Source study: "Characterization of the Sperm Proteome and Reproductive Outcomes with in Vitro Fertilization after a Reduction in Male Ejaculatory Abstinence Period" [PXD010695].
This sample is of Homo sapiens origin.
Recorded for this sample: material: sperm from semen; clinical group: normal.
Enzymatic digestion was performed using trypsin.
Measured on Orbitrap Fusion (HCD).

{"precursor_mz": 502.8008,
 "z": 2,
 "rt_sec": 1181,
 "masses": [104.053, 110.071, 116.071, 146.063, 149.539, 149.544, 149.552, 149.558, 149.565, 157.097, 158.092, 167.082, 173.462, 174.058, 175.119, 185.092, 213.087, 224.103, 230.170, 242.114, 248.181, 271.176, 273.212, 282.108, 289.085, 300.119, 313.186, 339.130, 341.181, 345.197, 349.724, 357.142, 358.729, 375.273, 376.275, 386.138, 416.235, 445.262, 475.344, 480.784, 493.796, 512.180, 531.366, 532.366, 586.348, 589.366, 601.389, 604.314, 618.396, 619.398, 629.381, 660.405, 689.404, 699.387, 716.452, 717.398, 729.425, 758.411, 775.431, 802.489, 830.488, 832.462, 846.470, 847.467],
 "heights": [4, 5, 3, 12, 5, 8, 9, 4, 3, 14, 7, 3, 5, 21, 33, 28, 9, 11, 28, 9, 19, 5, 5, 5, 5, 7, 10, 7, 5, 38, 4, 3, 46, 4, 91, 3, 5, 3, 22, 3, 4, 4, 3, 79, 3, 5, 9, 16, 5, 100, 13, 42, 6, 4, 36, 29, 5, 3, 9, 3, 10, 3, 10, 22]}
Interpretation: (tmt)-DASTLIR
Probability: 0.95
PTMs: a TMT 6/10/11-plex tag on the N-terminus; Elemental formula: C40[13C]4H78N11[15N]O14; Error: +0.5 ppm; Intensity explained: 25%; Bonds covered: 5 of 6; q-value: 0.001; Protein: Calcium/calmodulin-dependent protein kinase type 1D (CAMK1D, Q8IU85); Protein positions: 120-126; Taxon: Homo sapiens; Observed mass: 1003.587 Da
Marked peaks: y1 +R 175.119, y5 589.366, y6 +A 660.405, b1 +(tmt)-D 345.197, b2 +A 416.235, b4 +ST 604.314, b5 +L 717.398, b6 +I 830.488, y1-17 158.092, y2-17 271.176, b5-18 699.387, a5 689.404, a6 802.489, prec-18(2+) 493.796, whole tag 230.170